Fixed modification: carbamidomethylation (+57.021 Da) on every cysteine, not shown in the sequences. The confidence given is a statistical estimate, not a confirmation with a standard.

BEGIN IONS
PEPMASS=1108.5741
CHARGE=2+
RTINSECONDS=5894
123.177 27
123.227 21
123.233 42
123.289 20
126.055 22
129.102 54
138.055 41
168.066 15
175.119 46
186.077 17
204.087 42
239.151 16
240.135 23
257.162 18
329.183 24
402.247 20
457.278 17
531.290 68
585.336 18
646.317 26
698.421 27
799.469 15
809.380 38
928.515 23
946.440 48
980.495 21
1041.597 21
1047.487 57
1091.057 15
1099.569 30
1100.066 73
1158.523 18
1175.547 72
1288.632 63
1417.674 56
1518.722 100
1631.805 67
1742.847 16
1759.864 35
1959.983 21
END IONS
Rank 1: KQSLQLTEIQTHYDEVQR
Confidence: 99%
Theoretical neutral mass: 2215.1233 Da
Mass error: +4.7 ppm
Backbone bonds with an ion: 14 of 17
Ions assigned: {"175.119": "y1", "239.151": "b2-H2O", "240.135": "b2-NH3", "257.162": "b2", "329.183": "int. QSL", "402.247": "y3", "457.278": "b4", "531.290": "y4", "585.336": "b5", "646.317": "y5", "698.421": "b6", "799.469": "b7", "809.380": "y6", "928.515": "b8", "946.440": "y7", "980.495": "y16++", "1041.597": "b9", "1047.487": "y8", "1099.569": "p-H2O++", "1100.066": "p-NH3++", "1158.523": "y9-NH3", "1175.547": "y9", "1288.632": "y10", "1417.674": "y11", "1518.722": "y12", "1631.805": "y13", "1742.847": "y14-NH3", "1759.864": "y14", "1959.983": "y16"}

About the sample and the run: The sample material stems from Bombyx mori. The study characterises the N-glycome and N-glycoproteome of the silkworm Bombyx mori larvae and pupae, including virus-susceptible and virus-resistant strains, and finds glucuronylated and phosphorylcholine-modified glycans. The deposited run is a HILIC-enriched tryptic glycopeptide sample used to identify which proteins carry these glycans. The sample: extract: HILIC glycopeptide enrichment, trypsin in-solution digest. Peptides were generated by digestion with trypsin. Mass spectrometer Q Exactive HF, fragmentation HCD.